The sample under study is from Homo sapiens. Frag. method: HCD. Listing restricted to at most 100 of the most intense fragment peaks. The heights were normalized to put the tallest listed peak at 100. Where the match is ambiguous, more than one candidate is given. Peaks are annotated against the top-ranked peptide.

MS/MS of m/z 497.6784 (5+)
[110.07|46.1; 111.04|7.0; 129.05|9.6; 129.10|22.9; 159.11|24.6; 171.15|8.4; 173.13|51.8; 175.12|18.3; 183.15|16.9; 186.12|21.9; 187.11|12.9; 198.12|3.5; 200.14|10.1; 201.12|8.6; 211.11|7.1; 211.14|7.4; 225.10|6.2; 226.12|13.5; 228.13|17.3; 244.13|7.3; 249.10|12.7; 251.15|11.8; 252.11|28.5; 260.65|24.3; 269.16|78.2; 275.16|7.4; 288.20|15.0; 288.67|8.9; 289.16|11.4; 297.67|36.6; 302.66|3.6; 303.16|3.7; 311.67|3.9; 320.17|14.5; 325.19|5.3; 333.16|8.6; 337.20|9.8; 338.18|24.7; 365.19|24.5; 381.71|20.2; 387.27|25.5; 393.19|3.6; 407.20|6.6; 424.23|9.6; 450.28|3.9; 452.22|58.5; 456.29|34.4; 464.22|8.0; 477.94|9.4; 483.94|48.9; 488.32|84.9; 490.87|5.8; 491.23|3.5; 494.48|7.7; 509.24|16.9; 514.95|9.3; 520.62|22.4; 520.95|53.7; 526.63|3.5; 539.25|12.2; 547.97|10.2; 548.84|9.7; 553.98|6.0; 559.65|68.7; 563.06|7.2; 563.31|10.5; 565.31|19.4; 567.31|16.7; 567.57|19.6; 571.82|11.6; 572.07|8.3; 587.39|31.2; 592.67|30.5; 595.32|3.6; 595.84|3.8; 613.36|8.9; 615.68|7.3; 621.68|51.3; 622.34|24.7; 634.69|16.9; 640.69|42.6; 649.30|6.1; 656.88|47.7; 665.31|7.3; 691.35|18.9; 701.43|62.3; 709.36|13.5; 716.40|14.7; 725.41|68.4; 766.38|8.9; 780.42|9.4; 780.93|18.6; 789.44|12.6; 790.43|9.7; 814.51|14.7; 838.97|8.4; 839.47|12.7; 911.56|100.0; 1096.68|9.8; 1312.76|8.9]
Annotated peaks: y1+ 175.12, y2+ 288.20, y3+ 387.27, y4+ 488.32, y5+ 587.39, y6+ 701.43, y7+ 814.51, y8+ 911.56, y8++ 456.29, y10+ 1096.68, y10++ 548.84, y11++ 613.36, y12+ 1312.76, y12++ 656.88, y13++ 725.41, y13+++ 483.94, y14++ 789.44, y14+++ 526.63, y15++ 838.97, y15+++ 559.65, y16+++ 592.67, y17+++ 621.68, y18+++ 640.69, y20+++ 716.40, b2+ 201.12, b3+ 338.18, b4+ 452.22, b5+ 565.31, b6+ 622.34, b6++ 311.67, b7+ 709.36, b17+++ 595.32, y14-H2O++ 780.42, y14-NH3++ 780.93, b3-H2O+ 320.17, b6-H2O++ 302.66, b6-NH3++ 303.16, b7-H2O+ 691.35, a2+ 173.13, a4+ 424.23, internal SV-CO 159.11, internal PL-CO 183.15, internal GK 186.12, internal SV 187.11, internal NI-CO 200.14, internal PL 211.14, internal HS 225.10, internal GSV-H2O 226.12, internal NI 228.13, internal GSV 244.13, internal LH 251.15, internal HN 252.11, internal PLN 325.19, internal LHN 365.19, imm. H 110.07, y15++ M+1 839.47
Peptide matches:
* SLHNIGSVVQHSEGKPLNVTVIR | 0.99
Modifications: none; Calculated monoisotopic mass: 2483.3609 Da; Error: -2.1 ppm; Explained intensity: 70%